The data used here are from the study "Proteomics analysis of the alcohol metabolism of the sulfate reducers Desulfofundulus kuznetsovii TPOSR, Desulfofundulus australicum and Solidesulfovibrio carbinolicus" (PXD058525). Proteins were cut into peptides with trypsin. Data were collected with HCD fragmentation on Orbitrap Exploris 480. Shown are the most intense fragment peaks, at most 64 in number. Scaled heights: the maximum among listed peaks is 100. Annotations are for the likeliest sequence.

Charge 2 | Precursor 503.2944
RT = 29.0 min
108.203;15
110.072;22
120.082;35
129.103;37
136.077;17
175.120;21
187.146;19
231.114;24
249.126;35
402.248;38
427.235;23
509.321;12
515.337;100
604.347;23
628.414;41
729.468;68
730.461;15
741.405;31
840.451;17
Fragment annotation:
F immonium 120.082
y1 175.120
a2 249.126
y3 402.248
y4 515.337
y5 628.414
y6 729.468
Suggested sequence: EFTLIQVR, confident, 99%
Modified residues: none; Formula: C46H76N12O13; Share of listed intensity explained: 57%; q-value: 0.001; Measured neutral mass: 1004.574 Da; Residues whose order the peaks leave open: E1-F2, Q6-V7